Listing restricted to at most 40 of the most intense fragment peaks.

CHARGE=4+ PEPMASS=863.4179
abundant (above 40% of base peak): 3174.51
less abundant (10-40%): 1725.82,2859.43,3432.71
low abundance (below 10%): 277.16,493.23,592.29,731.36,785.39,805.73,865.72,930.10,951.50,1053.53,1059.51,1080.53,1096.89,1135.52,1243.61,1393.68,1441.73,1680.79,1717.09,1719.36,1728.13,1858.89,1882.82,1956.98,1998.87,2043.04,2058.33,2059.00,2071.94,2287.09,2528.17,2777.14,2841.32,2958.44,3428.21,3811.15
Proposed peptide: YLSEVASGDNKQTTVSNSQQAYQEAFEISKK - 90%
Modified residues: none | Intensity explained: 62% | Backbone bonds with an ion: 12 of 30 | Protein match: 14-3-3 protein beta/alpha (YWHAB, P31946) | Residues: 130-160 | Order not shown by the fragments: Y1-L2, S3-E4, S7-N10, Q12-T13, V15-S16, N17-S18, Q20-Q23, E24-K31
Fragment matches:
3174.51  y29
2859.43  y26
1725.82  parent(2+)
2958.44  y27
2841.32  y26-H2O
592.29  b5
951.50  y8
1956.98  y17
1680.79  b16
277.16  b2
1441.73  y12
805.73  y21(3+)
1393.68  b13
493.23  b4
2287.09  y20
930.10  y25(3+)
785.39  y13(2+)

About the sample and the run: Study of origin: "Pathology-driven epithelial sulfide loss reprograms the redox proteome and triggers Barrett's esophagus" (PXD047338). Sample origin: Homo sapiens. Biopsies lysed in HEN buffer with NBF-Cl; persulfidated proteins enriched (dimedone-based switch) or total proteome after methanol/chloroform precipitation; trypsin digestion, HLB desalting; nanoLC C18 gradient, timsTOF Pro 2 PASEF DDA; PEAKS Online. Experimental condition: material: esophageal biopsy. Digestion of the proteins employed trypsin. Acquired on timsTOF Pro 2.